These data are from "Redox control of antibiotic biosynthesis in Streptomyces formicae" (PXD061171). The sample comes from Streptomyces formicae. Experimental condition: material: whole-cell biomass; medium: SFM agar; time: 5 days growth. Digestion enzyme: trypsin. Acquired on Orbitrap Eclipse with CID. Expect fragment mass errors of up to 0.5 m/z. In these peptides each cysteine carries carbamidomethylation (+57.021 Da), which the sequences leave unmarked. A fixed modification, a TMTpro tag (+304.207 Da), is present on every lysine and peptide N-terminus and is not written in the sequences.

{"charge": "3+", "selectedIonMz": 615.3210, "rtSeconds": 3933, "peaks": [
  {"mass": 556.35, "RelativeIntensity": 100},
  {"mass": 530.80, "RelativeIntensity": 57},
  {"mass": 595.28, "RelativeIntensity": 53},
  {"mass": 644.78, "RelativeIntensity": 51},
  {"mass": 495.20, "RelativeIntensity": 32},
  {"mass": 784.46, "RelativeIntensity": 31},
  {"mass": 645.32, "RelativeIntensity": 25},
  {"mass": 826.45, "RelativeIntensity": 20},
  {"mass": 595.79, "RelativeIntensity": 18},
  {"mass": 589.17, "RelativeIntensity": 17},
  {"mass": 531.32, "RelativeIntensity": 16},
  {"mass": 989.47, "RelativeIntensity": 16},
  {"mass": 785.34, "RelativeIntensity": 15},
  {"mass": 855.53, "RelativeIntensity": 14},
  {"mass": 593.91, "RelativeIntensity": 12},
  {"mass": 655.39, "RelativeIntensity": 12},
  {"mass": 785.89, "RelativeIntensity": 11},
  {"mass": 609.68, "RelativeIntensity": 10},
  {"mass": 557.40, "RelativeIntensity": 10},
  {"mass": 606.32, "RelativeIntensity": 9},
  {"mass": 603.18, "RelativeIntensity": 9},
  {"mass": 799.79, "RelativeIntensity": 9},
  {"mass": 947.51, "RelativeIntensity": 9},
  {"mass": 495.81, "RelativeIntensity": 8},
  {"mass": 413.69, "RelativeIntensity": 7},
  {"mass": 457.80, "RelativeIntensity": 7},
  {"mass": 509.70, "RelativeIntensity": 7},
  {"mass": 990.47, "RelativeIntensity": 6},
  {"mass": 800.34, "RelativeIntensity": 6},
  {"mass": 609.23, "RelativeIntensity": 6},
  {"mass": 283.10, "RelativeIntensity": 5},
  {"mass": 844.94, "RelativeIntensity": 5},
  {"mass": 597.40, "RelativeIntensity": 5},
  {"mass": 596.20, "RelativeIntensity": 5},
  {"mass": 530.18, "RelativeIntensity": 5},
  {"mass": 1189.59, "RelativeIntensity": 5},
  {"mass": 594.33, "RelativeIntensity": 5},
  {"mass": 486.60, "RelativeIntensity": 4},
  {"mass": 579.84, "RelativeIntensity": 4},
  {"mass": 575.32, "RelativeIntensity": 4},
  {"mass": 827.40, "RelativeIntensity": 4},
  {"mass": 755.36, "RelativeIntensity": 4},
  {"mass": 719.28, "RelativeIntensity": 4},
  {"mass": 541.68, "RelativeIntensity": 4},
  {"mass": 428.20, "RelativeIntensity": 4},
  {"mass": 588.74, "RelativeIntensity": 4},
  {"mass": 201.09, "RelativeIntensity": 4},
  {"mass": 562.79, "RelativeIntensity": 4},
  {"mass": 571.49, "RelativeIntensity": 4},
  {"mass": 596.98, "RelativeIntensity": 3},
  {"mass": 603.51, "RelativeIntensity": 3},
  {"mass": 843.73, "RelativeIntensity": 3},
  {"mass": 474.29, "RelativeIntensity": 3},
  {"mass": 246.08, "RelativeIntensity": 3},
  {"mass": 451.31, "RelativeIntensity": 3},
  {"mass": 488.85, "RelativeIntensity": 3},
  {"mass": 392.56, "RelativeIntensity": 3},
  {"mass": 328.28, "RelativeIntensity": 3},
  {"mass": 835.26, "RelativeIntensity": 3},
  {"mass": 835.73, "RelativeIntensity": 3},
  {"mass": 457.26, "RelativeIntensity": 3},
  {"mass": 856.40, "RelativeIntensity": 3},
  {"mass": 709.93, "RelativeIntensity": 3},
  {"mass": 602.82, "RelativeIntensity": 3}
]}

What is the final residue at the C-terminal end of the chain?
Arginine (R).

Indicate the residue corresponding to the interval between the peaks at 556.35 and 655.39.
The match is valine (V): gap 99.04, residue mass 99.07.

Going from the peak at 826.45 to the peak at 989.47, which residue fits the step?
The match is tyrosine (Y): gap 163.02, residue mass 163.06.

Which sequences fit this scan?
TAYDAYAEVPNVAR, probability 0.99

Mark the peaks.
246.08 y2 | 428.20 y8^2 | 495.20 b6^2 | 509.70 y9^2 | 530.80 b7^2 | 556.35 y5 | 557.40 y5 isotope | 593.91 y11-H2O^2 | 595.28 b8^2 | 603.18 y11^2 | 609.68 parent-H2O^3 | 644.78 b9^2 | 655.39 y6 | 755.36 b4 | 784.46 y7 | 785.34 y7 isotope | 799.79 b12^2 | 826.45 b5 | 827.40 b5 isotope | 855.53 y8 | 856.40 y8 isotope | 989.47 b6 | 990.47 b6 isotope | 1189.59 b8

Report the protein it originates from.
Acyl-CoA dehydrogenase (KY5_7969, A0A291QN75), residues 439 to 452.

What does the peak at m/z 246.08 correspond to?
The peak at m/z 246.08 is the ion y2, which here means the last 2 residues (AR), charge 1+.